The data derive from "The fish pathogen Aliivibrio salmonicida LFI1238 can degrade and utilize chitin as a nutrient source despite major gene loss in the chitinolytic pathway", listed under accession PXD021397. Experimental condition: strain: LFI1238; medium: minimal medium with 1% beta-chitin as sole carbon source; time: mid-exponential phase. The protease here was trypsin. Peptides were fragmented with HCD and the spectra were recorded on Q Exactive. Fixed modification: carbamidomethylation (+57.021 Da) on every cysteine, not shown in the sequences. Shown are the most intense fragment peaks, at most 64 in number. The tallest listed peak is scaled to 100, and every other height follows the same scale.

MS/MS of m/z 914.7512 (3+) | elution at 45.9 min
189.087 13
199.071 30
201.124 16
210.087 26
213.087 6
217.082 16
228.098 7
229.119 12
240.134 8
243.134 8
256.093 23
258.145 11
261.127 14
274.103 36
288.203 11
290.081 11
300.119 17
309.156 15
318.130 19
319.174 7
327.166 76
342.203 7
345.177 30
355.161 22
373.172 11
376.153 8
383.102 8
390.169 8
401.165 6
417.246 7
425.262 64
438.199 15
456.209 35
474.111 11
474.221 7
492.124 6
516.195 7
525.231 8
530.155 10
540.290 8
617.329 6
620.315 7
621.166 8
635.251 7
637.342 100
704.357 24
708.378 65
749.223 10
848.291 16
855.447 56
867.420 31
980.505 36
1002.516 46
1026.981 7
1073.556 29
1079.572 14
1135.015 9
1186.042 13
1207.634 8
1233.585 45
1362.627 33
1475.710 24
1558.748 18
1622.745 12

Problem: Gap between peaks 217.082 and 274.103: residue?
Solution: For a gap of 57.021, the match is glycine (G), with residue mass 57.021.

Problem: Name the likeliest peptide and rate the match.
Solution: {"ESGVTSETTDIM[+15.9949]LECAFFAPDHIR": "confident, 99%"}

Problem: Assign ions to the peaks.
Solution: 637.342 = y5; 708.378 = y6; 425.262 = y3; 855.447 = y7; 1002.516 = y8; 1233.585 = y10; 274.103 = b3; 456.209 = b5-H2O; 1362.627 = y11; 199.071 = b2-H2O; 345.177 = a4; 1073.556 = y9; 1475.710 = y12; 256.093 = b3-H2O; 355.161 = b4-H2O; 318.130 = int TSE; 1558.748 = y13-CH4SO; 300.119 = int TSE-H2O; 201.124 = int VT; 217.082 = b2; 261.127 = int IM[+15.9949]; 189.087 = a2; 1622.745 = y13; 229.119 = int DI; 373.172 = b4; 288.203 = y2; 290.081 = int EC; 258.145 = int GVT; 1135.015 = y19^2+; 240.134 = int GVT-H2O; 390.169 = int M[+15.9949]LE; 243.134 = int LE; 376.153 = int DIM[+15.9949]; 540.290 = y4; 1026.981 = y17^2+; 319.174 = y5^2+; 620.315 = y5-NH3; 474.221 = b5; 213.087 = int PD

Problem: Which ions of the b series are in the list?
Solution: b2, b3, b4 and b5.

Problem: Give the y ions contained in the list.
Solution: y2, y3, y4, y5, y6, y7, y8, y9, y10, y11, y12, y13, y17 and y19.

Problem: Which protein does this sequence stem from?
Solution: Phenylalanine--tRNA ligase beta subunit (pheT, B6EN07), residues 321 to 344.